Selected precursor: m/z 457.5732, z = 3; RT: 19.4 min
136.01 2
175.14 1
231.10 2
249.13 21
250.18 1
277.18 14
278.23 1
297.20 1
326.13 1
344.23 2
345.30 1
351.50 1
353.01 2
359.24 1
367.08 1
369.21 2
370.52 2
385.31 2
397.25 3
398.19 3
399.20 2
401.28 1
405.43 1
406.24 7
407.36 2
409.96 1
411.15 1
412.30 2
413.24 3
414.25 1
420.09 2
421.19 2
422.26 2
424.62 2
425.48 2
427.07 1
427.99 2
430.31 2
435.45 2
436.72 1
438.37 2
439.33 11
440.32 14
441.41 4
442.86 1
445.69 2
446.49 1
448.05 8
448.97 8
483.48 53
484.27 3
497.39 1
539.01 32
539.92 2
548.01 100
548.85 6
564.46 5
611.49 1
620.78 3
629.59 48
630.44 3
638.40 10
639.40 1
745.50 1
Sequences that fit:
- IYEPQGADKPPR [secure]
Molecular formula: C61H95N17O19 | Theoretical neutral mass: 1369.6990 Da | Mass error: -0.9 ppm | Share of listed intensity explained: 66% | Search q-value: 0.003
Identified fragments:
Y immonium 136.01
a_2+ or y_4++ 249.13
b_2+ 277.18
y_3+ 369.21
b_3+ 406.24
b_3+ iso1 407.36
y_9++ 483.48
y_10-H2O++ 539.01
y_10++ 548.01
y_11++ 629.59

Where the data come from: Conditions of this sample: run type: fraction series; organism: Methanosaeta and Candidatus Velamenicoccus archaeovorus (enrichment culture); material: cells; medium: methanogenic medium with limonene as carbon source; fraction: gel slice 01. Proteins were proteolysed with trypsin. Instrument: LTQ Orbitrap Velos, CID. Fragments were measured at unit resolution, so match them within 0.5 m/z.